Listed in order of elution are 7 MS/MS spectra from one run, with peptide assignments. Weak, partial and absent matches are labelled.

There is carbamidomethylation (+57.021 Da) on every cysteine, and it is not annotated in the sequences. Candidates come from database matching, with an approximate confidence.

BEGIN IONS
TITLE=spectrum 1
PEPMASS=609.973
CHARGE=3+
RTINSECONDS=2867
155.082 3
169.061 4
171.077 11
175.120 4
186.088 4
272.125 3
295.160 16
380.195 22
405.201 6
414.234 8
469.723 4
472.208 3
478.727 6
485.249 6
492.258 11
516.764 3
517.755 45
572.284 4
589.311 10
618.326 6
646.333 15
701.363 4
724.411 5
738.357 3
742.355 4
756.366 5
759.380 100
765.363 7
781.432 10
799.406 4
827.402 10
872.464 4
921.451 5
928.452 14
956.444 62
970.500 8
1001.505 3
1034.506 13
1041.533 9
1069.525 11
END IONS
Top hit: GRP[Oxidation]GTP[Oxidation]GTAEIP[Oxidation]GPP[Oxidation]GFR (prob. 70%)
Peak assignments: int(GP) 155.082; int(P[Oxidation]G) 171.077; y1 175.120; int(P[Oxidation]GT) 272.125; y5^2 295.160; y7^2 380.195; b9-H2O^2 405.201; b10-H2O^2 469.723; int(P[Oxidation]GTAE) 472.208; b10^2 478.727; b5 485.249; y4 492.258; y5-NH3 572.284; y5 589.311; y6 646.333; b8-H2O 738.357; y7-NH3 742.355; b8 756.366; y7 759.380; a9 799.406; b9 827.402; y8 872.464; a10 928.452; b10 956.444; y9 1001.505; a11 1041.533; b11 1069.525

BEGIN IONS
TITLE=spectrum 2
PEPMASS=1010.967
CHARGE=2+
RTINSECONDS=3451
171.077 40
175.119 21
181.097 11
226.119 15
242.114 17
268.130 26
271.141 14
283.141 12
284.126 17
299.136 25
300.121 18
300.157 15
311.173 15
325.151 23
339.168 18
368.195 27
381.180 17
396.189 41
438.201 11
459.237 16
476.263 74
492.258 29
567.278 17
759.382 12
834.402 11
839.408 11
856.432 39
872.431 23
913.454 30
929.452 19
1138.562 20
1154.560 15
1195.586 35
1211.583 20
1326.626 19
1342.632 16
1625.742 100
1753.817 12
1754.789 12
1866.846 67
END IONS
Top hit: GPP[Oxidation]GAP[Oxidation]GEMGPQGPPGEPGFR (prob. 55%); GPP[Oxidation]GAPGEM[Oxidation]GPQGPPGEPGFR (prob. 10%); GP[Oxidation]PGAP[Oxidation]GEMGPQGPPGEPGFR (prob. 5%)
Localization is not certain.
Peak assignments for the leading candidate: int(P[Oxidation]G) 171.077; y1 175.119; int(PQ) 226.119; int(P[Oxidation]GA) 242.114; b3 268.130; int(GPQ) 283.141; int(PGE) 284.126; int(GAP[Oxidation]G) 299.136; int(P[Oxidation]GE) 300.121; b4 325.151; int(PP[Oxidation]GA) 339.168; a5 368.195; int(PPGE) 381.180; b5 396.189; int(PGEPG) 438.201; y4-NH3 459.237; y4 476.263; y7 759.382; y8-NH3 839.408; y8 856.432; y9 913.454; y11 1138.562; y12 1195.586; y13 1326.626; y16 1625.742; y19 1866.846

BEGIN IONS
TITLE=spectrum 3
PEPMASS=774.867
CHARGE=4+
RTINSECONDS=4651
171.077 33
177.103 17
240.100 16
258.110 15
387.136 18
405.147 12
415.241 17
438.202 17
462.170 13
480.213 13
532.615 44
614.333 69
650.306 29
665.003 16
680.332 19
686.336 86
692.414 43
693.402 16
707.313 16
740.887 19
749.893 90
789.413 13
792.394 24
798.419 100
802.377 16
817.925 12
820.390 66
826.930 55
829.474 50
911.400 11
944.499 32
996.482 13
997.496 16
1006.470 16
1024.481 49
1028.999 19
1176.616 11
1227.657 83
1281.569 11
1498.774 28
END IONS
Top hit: GFP[Oxidation]GPP[Oxidation]GP[Oxidation]DGLP[Oxidation]GSM[Oxidation]GPP[Oxidation]GTPSVDHGFLVTR (prob. 40%)
Peak assignments: int(P[Oxidation]G) 171.077; a2 177.103; int(P[Oxidation]GS-H2O) 240.100; int(P[Oxidation]GS) 258.110; int(P[Oxidation]GSM[Oxidation]) 405.147; y7^2 415.241; int(P[Oxidation]GPP[Oxidation]G) 438.202; int(P[Oxidation]GSM[Oxidation]G) 462.170; y15^3 532.615; y11^2 614.333; y20^3 686.336; y6 692.414; y14-H2O^2 740.887; y14^2 749.893; y15-H2O^2 789.413; y15^2 798.419; y16-H2O^2 817.925; y16^2 826.930; y7 829.474; y8 944.499; y20^2 1028.999; y11 1227.657; y14 1498.774

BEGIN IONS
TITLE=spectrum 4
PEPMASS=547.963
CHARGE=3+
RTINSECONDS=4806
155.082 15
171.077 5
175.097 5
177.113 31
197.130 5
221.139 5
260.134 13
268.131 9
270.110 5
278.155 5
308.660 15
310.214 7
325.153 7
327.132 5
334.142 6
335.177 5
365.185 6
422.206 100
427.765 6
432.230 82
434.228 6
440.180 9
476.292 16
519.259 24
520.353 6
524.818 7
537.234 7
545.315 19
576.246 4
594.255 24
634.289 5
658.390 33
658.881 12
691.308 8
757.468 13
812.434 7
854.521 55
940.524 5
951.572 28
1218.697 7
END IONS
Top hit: GDPGPP[Oxidation]GPPPVILPGMK (prob. 70%)
Peak assignments: int(PG) 155.082; int(P[Oxidation]G) 171.077; int(PV) 197.130; int(GPP[Oxidation]) 268.131; b3 270.110; y2 278.155; int(PVI) 310.214; int(GPP[Oxidation]G) 325.153; b4 327.132; y3 335.177; int(PGPP[Oxidation]) 365.185; int(PGPP[Oxidation]G) 422.206; y8^2 427.765; y4 432.230; y9^2 476.292; int(PGPP[Oxidation]GP) 519.259; int(PPVIL) 520.353; y10^2 524.818; b6 537.234; y5 545.315; b7-H2O 576.246; b7 594.255; b8 691.308; y7 757.468; y8 854.521; y9 951.572; y12 1218.697

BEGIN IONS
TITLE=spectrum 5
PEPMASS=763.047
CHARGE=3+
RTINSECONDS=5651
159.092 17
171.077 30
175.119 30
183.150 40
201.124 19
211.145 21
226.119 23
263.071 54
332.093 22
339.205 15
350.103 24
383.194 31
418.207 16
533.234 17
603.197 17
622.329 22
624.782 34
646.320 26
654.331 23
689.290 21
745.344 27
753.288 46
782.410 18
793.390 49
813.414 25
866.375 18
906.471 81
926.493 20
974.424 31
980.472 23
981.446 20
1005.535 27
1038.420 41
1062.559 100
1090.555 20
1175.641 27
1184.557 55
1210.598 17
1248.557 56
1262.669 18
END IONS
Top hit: IESINQQLLPLGN[Deamidated]ISDNM[Oxidation]DR (prob. 85%)
Formula: C95H159N27O36S
Monoisotopic mass: 2286.1162 Da
Order taken from the database: I1-Q7, P10-L11, G12-N13, S15-D19
Peak assignments: y1 175.119; int(PLGN[Deamidated]) 383.194; y11^2 624.782; y6-CH4SO 689.290; y6 753.288; y14-NH3^2 793.390; b7 813.414; y7 866.375; b8 926.493; y9-CH4SO 974.424; y9 1038.420; y11-CH4SO 1184.557; y11 1248.557

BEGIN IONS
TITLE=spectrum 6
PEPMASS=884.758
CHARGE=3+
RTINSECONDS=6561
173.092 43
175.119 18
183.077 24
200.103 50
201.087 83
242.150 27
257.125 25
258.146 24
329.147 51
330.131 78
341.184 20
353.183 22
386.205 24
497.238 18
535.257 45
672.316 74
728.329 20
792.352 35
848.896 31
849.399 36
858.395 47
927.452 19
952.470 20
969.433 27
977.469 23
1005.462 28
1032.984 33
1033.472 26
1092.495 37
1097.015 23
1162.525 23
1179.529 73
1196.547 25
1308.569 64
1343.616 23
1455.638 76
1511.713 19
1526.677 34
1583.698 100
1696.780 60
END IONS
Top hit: AQELQQTGVLGAFESSFWHMQEK isolated at M+1 (prob. 70%); AQELQQ[Deamidated]TGVLGAFESSFWHMQEK (prob. 10%); AQELQ[Deamidated]QTGVLGAFESSFWHMQEK (prob. 10%)
Peak assignments for the leading candidate: b2-NH3 183.077; b2 200.103; int(LQ) 242.150; int(QQ) 257.125; y2-H2O 258.146; b3 329.147; y3-H2O 386.205; y4 535.257; y5 672.316; y11^2 728.329; y13^2 792.352; y14^2 848.896; y14^2 isotope 849.399; y6 858.395; y17^2 977.469; y7 1005.462; y18-NH3^2 1032.984; y8 1092.495; y19-NH3^2 1097.015; y9 1179.529; y10 1308.569; y11 1455.638; y12 1526.677; y13 1583.698; y14 1696.780

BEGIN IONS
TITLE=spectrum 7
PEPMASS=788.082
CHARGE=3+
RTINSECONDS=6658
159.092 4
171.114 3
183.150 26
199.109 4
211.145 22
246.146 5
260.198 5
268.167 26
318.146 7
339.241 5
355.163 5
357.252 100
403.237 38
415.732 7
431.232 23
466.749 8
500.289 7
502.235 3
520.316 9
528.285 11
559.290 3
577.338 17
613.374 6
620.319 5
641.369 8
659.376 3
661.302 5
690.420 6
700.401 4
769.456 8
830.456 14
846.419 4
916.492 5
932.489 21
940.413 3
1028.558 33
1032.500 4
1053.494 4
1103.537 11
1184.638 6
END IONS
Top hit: GQTVTFTCVAIGVPTPIINW[Dioxidation]R (prob. 35%)
Peak assignments: Imm-W 159.092; y6^2 415.732; y4 620.319; y6 830.456; y8 1028.558; y10 1184.638

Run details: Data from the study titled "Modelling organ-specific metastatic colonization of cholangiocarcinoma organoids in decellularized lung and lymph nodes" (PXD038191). Source species: Homo sapiens. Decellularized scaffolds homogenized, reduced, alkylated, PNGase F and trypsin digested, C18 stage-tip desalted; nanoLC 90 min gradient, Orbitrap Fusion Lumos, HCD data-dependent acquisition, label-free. Digestion: trypsin. Instrument used: Orbitrap Fusion Lumos. Fragmentation used: HCD.